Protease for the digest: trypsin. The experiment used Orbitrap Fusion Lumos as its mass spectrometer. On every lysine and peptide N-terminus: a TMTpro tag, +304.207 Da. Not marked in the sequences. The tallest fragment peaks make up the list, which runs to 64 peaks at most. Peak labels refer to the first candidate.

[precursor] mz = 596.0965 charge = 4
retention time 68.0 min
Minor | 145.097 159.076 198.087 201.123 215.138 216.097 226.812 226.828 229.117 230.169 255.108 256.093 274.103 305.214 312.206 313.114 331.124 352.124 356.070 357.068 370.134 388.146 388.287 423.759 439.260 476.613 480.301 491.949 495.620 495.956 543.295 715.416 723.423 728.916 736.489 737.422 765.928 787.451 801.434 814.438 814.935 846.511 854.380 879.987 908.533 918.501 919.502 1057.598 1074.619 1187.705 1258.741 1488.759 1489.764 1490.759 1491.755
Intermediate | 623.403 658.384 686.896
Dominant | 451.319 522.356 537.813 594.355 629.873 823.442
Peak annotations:
mz,ion
451.319,y1 +K
522.356,y2 +A
623.403,y3 +T
312.206,y3^2+
736.489,y4 +L
908.533,y6 +GD
846.511,b5
423.759,b5^2+
480.301,b6^2+ +L
1074.619,b7 +D
537.813,b7^2+
1187.705,b8 +L
594.355,b8^2+
1258.741,b9 +A
629.873,b9^2+
658.384,b10^2+ +G
686.896,b11^2+ +G
737.422,b12^2+ +T
765.928,b13^2+ +G
823.442,b14^2+ +D
879.987,b15^2+ +L
1057.598,b7-NH3
814.438,b14-H2O^2+
814.935,b14-NH3^2+
159.076,internal-GT
198.087,internal-GGT-H2O
201.123,internal-TV
215.138,internal-LT
216.097,internal-GGT
229.117,internal-LD
256.093,internal-TGD-H2O
274.103,internal-TGD
331.124,internal-GTGD
305.214,cleaved tag
Best candidate: RGQTVLDLAGGTGDLTAK
Chance of being right: 99%
Other possibilities: none
Chemical formula: C90[13C]14H179N25[15N]4O33
Explained intensity: 84%
Cleavages seen: 13 of 17
Neutral mass: 2380.357 Da
Order not shown by the fragments: R1-V5